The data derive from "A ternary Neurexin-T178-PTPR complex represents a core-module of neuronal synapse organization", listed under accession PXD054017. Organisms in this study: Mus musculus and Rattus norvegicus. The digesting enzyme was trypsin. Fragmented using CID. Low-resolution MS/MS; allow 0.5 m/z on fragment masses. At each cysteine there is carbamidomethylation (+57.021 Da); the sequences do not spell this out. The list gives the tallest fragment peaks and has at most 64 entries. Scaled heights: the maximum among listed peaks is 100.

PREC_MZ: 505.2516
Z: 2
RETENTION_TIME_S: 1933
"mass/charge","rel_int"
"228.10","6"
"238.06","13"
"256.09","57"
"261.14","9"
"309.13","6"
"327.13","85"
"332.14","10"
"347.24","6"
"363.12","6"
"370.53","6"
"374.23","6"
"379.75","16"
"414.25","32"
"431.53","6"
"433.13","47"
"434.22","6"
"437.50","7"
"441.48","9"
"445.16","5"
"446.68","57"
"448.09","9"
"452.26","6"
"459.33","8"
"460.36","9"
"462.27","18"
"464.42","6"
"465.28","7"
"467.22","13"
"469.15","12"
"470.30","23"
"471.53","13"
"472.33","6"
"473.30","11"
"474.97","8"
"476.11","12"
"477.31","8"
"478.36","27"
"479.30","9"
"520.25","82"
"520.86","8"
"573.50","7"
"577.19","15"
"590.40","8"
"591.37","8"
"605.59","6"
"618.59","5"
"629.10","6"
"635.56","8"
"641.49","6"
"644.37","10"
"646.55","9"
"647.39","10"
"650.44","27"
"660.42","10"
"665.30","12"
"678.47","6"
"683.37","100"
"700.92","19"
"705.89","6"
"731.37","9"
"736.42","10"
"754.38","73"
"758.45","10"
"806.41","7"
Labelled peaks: y3 (261.14), y4 (332.14), y5 (433.13), y6 (520.25), y7 (683.37), y8 (754.38), b2 (256.09), b3 (327.13), b5 (577.19), b8 (806.41), y7-H2O (665.30), b2-H2O (238.06), b3-H2O (309.13), b7-H2O (731.37), a2 (228.10), a4 (462.27), y5 13C (434.22)
Interpretation: (+27.99)-VQAYSTAGGK - 0.80